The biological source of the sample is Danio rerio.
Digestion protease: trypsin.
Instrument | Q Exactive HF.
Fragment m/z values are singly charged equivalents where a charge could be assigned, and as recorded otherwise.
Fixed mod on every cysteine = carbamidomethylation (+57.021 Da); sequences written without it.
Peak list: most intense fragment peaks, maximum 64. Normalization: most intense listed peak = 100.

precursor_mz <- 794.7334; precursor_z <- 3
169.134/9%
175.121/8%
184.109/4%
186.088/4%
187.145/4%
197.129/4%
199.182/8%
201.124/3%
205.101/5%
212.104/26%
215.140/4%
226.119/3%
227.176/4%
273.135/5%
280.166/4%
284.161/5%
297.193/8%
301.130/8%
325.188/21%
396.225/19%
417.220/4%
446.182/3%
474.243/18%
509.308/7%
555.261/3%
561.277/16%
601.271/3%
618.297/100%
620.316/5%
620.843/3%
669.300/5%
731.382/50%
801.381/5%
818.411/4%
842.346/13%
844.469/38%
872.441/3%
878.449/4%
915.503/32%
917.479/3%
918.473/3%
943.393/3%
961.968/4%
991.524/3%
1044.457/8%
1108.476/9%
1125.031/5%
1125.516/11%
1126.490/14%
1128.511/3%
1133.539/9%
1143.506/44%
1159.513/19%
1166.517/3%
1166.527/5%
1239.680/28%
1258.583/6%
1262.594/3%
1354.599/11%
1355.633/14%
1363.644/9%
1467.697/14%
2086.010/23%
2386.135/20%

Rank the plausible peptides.
* LSTPCNQENVPNIALLGSGGGQR, almost certain

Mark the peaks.
169.13 internal VP-CO, 175.12 y1, 184.11 internal PN-CO, 186.09 internal GQ, 197.13 internal VP, 199.18 internal LL-CO, 201.12 b2, 212.10 internal PN, 227.18 internal LL, 284.16 b3-H2O, 325.19 internal PNI, 396.23 internal PNIA, 417.22 y4, 474.24 y5, 509.31 internal PNIAL, 561.28 y6, 601.27 y7-NH3, 618.30 y7, 731.38 y8, 844.47 y9, 915.50 y10, 1044.46 b9, 1125.52 b10-H2O, 1126.49 b10-NH3, 1143.51 b10, 1239.68 y13, 1354.60 b12, 1467.70 b13

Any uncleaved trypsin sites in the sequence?
No missed sites.

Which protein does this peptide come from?
Cytosolic phospholipase A2 gamma isoform X1 (pla2g4cl1, A0AC58JN47), residues 40 to 62.